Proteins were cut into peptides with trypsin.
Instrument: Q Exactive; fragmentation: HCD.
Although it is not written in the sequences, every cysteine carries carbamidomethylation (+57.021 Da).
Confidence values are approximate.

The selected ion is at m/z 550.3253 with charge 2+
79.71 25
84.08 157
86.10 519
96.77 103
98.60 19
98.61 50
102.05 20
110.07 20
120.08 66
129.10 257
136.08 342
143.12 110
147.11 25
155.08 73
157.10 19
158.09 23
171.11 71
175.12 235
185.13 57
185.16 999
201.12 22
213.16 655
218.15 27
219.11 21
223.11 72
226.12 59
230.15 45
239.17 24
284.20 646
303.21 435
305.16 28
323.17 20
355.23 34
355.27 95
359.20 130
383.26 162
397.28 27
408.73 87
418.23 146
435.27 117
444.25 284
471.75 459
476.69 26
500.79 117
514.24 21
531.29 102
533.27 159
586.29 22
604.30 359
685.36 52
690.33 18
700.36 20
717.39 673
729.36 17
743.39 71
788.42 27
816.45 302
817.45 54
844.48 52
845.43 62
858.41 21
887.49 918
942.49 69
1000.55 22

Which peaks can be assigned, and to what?
y1+ +R	175.12
y2+ +K	303.21
y4+ +DD	533.27
y5+ +A	604.30
y6+ +L	717.39
y6++	359.20
y7+ +V	816.45
y7++	408.73
y8+ +A	887.49
y8++	444.25
y9++ +I	500.79
b2+ +VI	213.16
b3+ +A	284.20
b4+ +V	383.26
y1-NH3+	158.09
y5-H2O+	586.29
y6-NH3+	700.36
a2+	185.16
a4+	355.27
internal AV-CO	143.12
internal AV	171.11
internal IA	185.13
internal AVLA	355.23
internal IAVL	397.28
imm K-NH3	84.08
imm L/I	86.10

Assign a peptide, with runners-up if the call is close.
VIAVLADDKR - secure, 99%

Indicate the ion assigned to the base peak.
The peak at m/z 185.16 comes from a2+, that is, the first 2 residues (VI), charge 1+, minus CO.

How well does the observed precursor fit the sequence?
Calculated m/z 550.3271 implies an error of -3.3 ppm.